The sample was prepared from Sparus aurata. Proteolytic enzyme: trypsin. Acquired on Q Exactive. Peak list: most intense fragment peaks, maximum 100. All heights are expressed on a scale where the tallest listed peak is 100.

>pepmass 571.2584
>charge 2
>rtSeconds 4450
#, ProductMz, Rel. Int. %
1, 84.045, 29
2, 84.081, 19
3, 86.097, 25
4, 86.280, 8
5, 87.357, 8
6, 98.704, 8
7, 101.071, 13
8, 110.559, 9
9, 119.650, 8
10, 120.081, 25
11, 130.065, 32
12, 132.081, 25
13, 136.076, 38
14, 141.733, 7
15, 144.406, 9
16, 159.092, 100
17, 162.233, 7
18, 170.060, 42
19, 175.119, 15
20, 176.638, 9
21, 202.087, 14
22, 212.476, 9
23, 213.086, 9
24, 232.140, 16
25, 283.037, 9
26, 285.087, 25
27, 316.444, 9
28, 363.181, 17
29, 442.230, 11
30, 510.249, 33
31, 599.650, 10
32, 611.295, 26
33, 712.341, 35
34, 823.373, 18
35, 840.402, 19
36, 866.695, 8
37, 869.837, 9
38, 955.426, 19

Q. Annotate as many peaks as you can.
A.
  159.092 W immonium
  712.341 y6+
  510.249 y4+
  84.045 Q-NH3 immonium
  611.295 y5+
  120.081 F immonium
  840.402 y7+
  955.426 y8+
  823.373 y7-NH3+
  363.181 y3+
  232.140 y2+
  175.119 y1+
  101.071 Q immonium

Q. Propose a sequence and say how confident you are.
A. {"WDQTTFMGR": 0.99}

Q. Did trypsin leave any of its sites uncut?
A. No site was missed.